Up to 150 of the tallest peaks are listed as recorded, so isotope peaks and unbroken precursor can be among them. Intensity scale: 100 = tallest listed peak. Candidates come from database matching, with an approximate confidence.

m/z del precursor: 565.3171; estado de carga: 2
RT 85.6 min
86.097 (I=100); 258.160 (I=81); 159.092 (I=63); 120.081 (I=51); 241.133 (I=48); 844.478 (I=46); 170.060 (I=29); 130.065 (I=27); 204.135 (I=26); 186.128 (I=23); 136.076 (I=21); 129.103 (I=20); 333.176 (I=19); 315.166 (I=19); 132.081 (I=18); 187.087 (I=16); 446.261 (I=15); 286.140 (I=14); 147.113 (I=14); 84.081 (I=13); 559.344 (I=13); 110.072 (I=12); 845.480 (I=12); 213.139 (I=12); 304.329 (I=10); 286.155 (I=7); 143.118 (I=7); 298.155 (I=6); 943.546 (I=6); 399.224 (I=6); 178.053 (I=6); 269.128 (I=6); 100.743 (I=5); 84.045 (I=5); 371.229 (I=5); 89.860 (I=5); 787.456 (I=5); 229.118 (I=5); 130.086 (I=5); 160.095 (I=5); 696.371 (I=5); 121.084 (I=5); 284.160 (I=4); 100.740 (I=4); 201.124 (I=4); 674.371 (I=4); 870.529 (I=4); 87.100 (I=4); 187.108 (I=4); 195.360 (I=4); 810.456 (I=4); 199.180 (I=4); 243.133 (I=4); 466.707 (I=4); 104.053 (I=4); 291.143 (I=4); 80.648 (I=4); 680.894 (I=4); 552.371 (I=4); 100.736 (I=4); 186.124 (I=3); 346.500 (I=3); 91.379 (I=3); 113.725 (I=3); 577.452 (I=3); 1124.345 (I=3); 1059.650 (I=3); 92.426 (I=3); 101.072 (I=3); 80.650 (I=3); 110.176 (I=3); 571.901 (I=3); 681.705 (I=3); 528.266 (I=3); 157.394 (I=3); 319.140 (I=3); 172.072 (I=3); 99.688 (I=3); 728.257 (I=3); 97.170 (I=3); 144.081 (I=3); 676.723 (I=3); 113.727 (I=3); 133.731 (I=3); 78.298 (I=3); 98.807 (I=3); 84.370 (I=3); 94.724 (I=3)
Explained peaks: 86.097 [imm. L/I]; 258.160 [a2]; 159.092 [imm. W]; 844.478 [y8]; 204.135 [y2]; 129.103 [y1-H2O]; 333.176 [y3]; 315.166 [y3-H2O]; 446.261 [y4]; 286.140 [internal GLD]; 147.113 [y1]; 84.081 [imm. K-NH3]; 559.344 [y5]; 845.480 [y8 isotope]; 286.155 [b2]; 943.546 [y9]; 399.224 [internal GLDL]; 84.045 [imm. E-H2O]; 787.456 [y7]; 229.118 [internal LD]; 130.086 [y1-NH3]; 160.095 [imm. W isotope]; 201.124 [internal LD-CO]; 674.371 [y6]; 87.100 [imm. L/I isotope]; 187.108 [y2-NH3]; 243.133 [internal IE]; 186.124 [y2-H2O]
Suggested sequence: WVGLDLIEGK (almost certain, 99%)
Modifications: none
Chemical formula: C53H84N12O15
Precursor error: +1.5 ppm
Bond coverage: 9 of 9
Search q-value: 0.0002
Precursor neutral mass: 1128.620 Da
Residues the ladder does not order: none

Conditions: Enzymatic digestion was performed using trypsin. Tandem mass spectra were obtained on Q Exactive.